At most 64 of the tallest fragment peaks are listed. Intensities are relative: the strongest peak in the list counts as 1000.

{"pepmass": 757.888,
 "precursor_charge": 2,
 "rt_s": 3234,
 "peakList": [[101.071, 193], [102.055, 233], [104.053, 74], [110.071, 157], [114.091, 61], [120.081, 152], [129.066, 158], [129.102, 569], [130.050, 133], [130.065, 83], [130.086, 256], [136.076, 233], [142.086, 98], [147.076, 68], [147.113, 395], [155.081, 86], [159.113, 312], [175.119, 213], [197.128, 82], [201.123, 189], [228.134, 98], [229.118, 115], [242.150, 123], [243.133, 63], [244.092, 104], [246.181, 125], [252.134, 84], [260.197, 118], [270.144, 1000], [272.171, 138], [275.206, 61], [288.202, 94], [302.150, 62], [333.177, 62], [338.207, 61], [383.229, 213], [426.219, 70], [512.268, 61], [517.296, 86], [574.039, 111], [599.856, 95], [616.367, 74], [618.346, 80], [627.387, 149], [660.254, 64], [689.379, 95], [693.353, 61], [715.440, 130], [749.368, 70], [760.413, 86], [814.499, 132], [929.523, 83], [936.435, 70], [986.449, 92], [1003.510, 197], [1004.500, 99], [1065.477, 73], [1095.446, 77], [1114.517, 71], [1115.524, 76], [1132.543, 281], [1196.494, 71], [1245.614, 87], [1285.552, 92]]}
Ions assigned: 147.113 -> y1 | 246.181 -> y2 | 618.346 -> y5 | 689.379 -> y6 | 760.413 -> y7 | 1003.510 -> y9 | 1132.543 -> y10 | 1245.614 -> y11 | 142.086 -> b1 | 270.144 -> b2 | 383.229 -> b3 | 512.268 -> b4 | 129.102 -> y1-H2O | 130.086 -> y1-NH3 | 1114.517 -> y10-H2O | 1115.524 -> y10-NH3 | 252.134 -> b2-H2O | 114.091 -> a1 | 242.150 -> a2 | 749.368 -> precursor-NH3++ | 101.071 -> imm. Q | 102.055 -> imm. E
Ranked matches:
1. (fo)-LQIENEAAKDEVK [0.85]
2. something unlisted [0.15]
PTMs: formylation on the N-terminus
Molecular formula: C64H107N17O25
Calculated mass: 1513.7624 Da
Share of listed intensity explained: 49%
Bonds covered: 9 of 12
Protein: Kinesin heavy chain isoform 5C (KIF5C, O60282)
Protein positions: 473-485
Taxon: Homo sapiens
Residues whose order the peaks leave open: N5-E6, K9-E11

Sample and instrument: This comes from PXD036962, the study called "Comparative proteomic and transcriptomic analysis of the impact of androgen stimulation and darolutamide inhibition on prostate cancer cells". The sample originates from Homo sapiens. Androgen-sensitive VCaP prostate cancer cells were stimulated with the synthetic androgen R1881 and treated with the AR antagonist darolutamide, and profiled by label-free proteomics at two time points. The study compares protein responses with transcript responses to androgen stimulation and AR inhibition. Sample details: strain: VCaP; material: prostate cancer cell line. The digest was prepared with trypsin. Which instrument and fragmentation? Q Exactive Plus and HCD.